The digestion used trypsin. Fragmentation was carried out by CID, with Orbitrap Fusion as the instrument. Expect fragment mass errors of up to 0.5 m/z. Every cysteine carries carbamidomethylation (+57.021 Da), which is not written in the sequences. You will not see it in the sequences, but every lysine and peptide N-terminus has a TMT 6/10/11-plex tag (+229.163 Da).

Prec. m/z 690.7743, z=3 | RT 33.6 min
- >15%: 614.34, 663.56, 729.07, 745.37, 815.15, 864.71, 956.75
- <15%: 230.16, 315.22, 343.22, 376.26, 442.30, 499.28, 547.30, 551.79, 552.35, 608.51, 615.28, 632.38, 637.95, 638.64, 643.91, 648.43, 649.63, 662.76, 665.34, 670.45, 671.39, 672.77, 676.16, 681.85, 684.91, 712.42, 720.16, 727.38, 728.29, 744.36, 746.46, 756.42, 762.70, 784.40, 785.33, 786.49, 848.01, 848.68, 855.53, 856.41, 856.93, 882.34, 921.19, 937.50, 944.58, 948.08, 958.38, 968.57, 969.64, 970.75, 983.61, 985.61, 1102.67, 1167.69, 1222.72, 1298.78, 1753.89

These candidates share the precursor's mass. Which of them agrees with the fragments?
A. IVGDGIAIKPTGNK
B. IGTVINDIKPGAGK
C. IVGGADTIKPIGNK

The answer is A, IVGDGIAIKPTGNK. In terms of matched b and y ions, the counts are 24 for A, 6 for B and 13 for C.

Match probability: 99%
Marked peaks:
315.22: a1
343.22: b1
376.26: y1
442.30: b2
499.28: b3
547.30: y3
551.79: y6++
608.51: y7++
614.34: b4
615.28: b4 isotope
643.91: y8++
648.43: y4
663.56: b9++
671.39: b5
684.91: parent-H2O+++
712.42: b10++
727.38: y5-H2O
729.07: y10++
745.37: y5
746.46: y5 isotope
762.70: b11++
784.40: b6
785.33: b6 isotope
786.49: y11++
815.15: y12++
848.01: b13++
855.53: b7
856.41: b7 isotope
864.71: y13++
968.57: b8
969.64: b8 isotope
1102.67: y6